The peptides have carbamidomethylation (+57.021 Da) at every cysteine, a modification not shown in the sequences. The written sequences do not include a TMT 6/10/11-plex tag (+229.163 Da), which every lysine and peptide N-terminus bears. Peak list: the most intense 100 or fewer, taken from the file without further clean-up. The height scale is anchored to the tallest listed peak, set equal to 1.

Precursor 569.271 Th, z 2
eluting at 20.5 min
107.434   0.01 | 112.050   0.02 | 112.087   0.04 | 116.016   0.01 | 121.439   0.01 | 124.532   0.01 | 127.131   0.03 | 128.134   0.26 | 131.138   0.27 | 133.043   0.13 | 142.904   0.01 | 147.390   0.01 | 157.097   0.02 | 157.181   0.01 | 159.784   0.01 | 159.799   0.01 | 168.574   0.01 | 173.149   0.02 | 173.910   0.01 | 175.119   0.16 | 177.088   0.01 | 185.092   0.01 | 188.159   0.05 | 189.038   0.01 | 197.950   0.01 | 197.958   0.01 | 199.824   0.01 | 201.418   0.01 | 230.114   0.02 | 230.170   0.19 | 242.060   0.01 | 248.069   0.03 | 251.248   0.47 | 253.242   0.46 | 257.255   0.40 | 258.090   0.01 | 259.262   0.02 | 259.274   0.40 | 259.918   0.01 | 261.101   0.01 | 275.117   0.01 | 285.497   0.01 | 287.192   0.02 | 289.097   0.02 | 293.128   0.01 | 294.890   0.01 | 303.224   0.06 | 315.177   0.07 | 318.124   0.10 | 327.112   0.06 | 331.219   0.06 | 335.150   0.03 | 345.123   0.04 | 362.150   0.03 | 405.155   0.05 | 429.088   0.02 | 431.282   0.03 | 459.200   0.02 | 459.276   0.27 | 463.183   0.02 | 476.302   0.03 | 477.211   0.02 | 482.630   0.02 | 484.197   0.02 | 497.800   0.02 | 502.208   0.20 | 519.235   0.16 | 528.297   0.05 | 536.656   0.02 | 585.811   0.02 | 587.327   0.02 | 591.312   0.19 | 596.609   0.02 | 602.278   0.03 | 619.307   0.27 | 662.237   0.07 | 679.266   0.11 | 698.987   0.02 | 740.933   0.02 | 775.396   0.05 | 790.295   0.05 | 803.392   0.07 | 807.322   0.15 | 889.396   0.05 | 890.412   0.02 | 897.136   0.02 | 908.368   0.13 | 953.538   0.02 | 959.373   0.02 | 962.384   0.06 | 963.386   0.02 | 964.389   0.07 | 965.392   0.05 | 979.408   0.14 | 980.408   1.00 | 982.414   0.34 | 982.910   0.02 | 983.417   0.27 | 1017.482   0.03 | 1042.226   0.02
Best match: TQCPSCR (0.98)
Modifications: only the fixed ones
Intensity explained: 39%
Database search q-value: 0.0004
Observed mass: 1136.527 Da
Annotated peaks:
112.087: imm. R-NH3
127.131: reporter ion
128.134: reporter ion
131.138: reporter ion
133.043: imm. C(cam)
175.119: y1+
230.170: cleaved tag
303.224: a1+
318.124: y2-NH3+
327.112: internal CPS-H2O
331.219: b1+
335.150: y2+
345.123: internal CPS
405.155: y3-NH3+
431.282: a2+
459.276: b2+
502.208: y4-NH3+
519.235: y4+
591.312: a3+
602.278: b3-NH3+
619.307: b3+
662.237: y5-NH3+
679.266: y5+
775.396: a5+
790.295: y6-NH3+
803.392: b5+
807.322: y6+

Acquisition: The sample was taken from Mytilus galloprovincialis. Sample conditions: run type: fraction series; material: gills; mixed conditions: control, solvent control (acetone) and TDCPP 10 µg/L at 7 and 28 days; extract: high pH reversed-phase peptide fraction; fraction: fraction 3. The digesting enzyme was trypsin. MS instrument: LTQ Orbitrap Elite.